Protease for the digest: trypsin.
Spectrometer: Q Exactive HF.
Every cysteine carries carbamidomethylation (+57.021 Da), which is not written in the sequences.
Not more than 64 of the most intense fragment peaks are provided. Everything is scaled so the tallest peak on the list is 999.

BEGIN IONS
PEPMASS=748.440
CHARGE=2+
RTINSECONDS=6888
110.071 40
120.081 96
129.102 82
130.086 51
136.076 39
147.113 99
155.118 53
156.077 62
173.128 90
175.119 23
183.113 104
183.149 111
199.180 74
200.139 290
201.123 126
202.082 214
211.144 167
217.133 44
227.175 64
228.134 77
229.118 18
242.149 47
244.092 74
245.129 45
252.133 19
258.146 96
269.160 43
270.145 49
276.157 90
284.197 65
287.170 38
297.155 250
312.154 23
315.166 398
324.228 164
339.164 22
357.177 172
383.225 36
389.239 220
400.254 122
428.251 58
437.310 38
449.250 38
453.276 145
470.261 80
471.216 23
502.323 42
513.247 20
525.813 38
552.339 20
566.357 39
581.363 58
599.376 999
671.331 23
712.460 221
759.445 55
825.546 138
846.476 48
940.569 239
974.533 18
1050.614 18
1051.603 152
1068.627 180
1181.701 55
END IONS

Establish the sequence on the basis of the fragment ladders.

Neutral precursor mass: 1494.865 Da, from m/z 748.440 at charge 2+.

y-ion ladder, read starting at the C-terminus, from H2O plus a proton (19.018):
y1 147.113: +128.095 = K
y2 276.157: +129.044 = E
y3 389.239: +113.082 = L/I
y4 502.323: +113.084 = L/I
y5 599.376: +97.053 = P
y6 712.460: +113.084 = L/I
y7 825.546: +113.086 = L/I
y8 940.569: +115.023 = D
y9 1068.627: +128.058 = Q
Final y -> MH+: 427.25 = a gap (residues unknown)

b series, N-terminal end first, starting from the mass of a proton (1.007):
b2 201.123: +200.116 = tentatively L/I + S, or T + V, order unknown
b3 315.166: +114.043 = N
b4 428.251: +113.085 = L/I
b6 671.331: +243.080 = tentatively D + Q, or E + N, order unknown

That gives <200.116>NLQDLLPLLEK; these steps do not settle the rest. L is written for L/I.

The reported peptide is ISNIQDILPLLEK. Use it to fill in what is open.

200.116 Da is IS, whose residues add up to 200.116.
Whole peptide: calculated 1494.866 Da, measured 1494.865.

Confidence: 0.99
Peak annotations: {"y1": 147.113, "y2": 276.157, "y3": 389.239, "y4": 502.323, "y5": 599.376, "y6": 712.460, "y7": 825.546, "y8": 940.569, "y9": 1068.627, "b2": 201.123, "b3": 315.166, "b4": 428.251, "b6": 671.331, "y1-H2O": 129.102, "y1-NH3": 130.086, "y2-H2O": 258.146, "y5-H2O": 581.363, "y9-H2O": 1050.614, "y9-NH3": 1051.603, "y9-H2O^2+": 525.813, "b2-H2O": 183.113, "b3-H2O": 297.155, "a2": 173.128, "a3": 287.170, "a4": 400.254, "internal-LP-CO": 183.149, "internal-IL-CO": 199.180, "internal-NI-CO": 200.139, "internal-SN": 202.082, "internal-LP": 211.144, "internal-IL": 227.175, "internal-NI": 228.134, "internal-DI": 229.118, "internal-IQ": 242.149, "internal-QD": 244.092, "internal-ILP": 324.228, "internal-IQD": 357.177, "internal-ILPL": 437.310, "internal-IQDI": 470.261, "internal-NIQD": 471.216}